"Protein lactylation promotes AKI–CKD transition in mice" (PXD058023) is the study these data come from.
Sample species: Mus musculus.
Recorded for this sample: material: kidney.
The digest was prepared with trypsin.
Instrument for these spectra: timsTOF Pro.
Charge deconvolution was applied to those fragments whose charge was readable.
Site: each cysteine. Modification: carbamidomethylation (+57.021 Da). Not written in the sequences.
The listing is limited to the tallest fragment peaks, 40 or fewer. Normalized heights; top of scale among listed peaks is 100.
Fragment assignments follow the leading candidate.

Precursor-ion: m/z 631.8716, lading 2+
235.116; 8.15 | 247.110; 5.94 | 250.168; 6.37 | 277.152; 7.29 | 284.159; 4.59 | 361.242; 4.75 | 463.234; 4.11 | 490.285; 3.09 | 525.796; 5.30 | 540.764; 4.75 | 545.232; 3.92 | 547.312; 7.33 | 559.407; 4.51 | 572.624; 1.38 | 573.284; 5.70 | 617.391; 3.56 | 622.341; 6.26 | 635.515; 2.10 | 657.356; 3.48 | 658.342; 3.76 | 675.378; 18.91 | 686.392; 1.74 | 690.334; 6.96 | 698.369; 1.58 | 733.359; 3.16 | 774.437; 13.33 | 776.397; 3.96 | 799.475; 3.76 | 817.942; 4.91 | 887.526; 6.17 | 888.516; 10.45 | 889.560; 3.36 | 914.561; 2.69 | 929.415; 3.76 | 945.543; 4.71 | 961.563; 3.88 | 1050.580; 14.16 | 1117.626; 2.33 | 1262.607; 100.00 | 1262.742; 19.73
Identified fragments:
ion	m/z
y2	361.242
y3	490.285
y8++	525.796
y4	547.312
y5-H2O	657.356
y5-NH3	658.342
y5	675.378
y6	774.437
y7	887.526
y8	1050.580
precursor	1262.742
Sequence: VLYLVQGEK[hydroxyisobutyryl]K
Match confidence: leaning
Lower-ranked matches: VLYLVQGEKK[hydroxyisobutyryl] - doubtful